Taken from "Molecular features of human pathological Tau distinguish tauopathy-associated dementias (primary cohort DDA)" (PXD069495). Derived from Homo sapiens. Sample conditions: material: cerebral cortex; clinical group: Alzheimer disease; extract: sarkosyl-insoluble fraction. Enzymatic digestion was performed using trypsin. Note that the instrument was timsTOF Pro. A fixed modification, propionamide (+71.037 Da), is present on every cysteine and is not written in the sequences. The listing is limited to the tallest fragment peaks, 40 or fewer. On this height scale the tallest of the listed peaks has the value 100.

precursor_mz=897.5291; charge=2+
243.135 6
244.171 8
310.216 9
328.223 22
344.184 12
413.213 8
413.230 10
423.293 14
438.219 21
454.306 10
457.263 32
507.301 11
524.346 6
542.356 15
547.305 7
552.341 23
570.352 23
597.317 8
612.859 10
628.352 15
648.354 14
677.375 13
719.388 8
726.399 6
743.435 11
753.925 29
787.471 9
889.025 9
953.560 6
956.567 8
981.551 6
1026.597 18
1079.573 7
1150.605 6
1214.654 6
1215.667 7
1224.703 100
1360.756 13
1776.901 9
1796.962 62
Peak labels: 454.306 = y4+ | 628.352 = y5+ | 1026.597 = y9+ | 1224.703 = y11+ | 612.859 = y11++ | 677.375 = y12++ | 328.223 = b3+ | 570.352 = b5+ | 310.216 = b3-H2O+ | 423.293 = b4-H2O+ | 552.341 = b5-H2O+ | 542.356 = a5+ | 889.025 = parent-NH3++ | 243.135 = LE internal | 344.184 = TLE internal
Top candidate: ILTLEPTALTICPIPK [highly likely]
Modified residues: only the fixed ones
Molecular formula: C83H144N18O23S
Theoretical neutral mass: 1793.0372 Da
Mass error: +3.6 ppm
Bonds covered: 6 of 15
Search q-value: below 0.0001
Precursor neutral mass: 1793.044 Da
Order not fixed by the main ion series: I1-T3, P6-T7, A8-I11, P13-K16